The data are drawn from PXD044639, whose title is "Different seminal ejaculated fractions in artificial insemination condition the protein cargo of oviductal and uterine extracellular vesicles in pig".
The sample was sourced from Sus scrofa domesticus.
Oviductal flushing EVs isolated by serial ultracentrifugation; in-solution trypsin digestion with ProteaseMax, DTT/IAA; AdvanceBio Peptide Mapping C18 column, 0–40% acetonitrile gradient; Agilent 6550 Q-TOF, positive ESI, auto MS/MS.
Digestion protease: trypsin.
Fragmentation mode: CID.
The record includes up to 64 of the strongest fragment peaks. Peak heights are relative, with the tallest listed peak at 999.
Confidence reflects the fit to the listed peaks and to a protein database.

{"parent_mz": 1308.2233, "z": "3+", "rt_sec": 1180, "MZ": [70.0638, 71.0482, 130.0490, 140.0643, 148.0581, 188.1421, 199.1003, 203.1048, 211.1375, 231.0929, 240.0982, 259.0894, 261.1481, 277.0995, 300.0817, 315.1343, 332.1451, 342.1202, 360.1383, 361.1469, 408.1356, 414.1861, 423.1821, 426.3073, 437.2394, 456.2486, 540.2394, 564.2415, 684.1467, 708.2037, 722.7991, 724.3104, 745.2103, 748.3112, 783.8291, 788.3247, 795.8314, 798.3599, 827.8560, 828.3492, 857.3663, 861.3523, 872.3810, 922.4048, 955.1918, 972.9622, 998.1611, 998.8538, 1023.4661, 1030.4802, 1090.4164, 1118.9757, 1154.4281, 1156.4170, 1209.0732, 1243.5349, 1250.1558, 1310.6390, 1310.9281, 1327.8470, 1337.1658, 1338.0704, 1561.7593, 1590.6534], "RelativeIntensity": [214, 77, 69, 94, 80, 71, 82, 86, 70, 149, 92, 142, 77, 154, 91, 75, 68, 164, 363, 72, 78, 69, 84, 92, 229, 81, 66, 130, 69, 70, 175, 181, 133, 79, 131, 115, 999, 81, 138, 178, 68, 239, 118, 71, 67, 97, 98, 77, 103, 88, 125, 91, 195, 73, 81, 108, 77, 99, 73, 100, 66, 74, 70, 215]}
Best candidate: LGLGIDEDDPTADDSSAAVTEEMPPLEGDDDTSRMEE, about even, 60%
Precursor neutral mass: 3921.648 Da
Peak identities: 148.0581: y1 +E | 277.0995: y2 +E | 408.1356: y3 +M | 564.2415: y4 +R | 1154.4281: y10 | 1590.6534: y14 | 795.8314: y14^2+ | 861.3523: y15^2+ +M | 130.0490: y1-18 | 259.0894: y2-18 | 360.1383: int. TEE | 437.2394: int. PPLE | 70.0638: imm P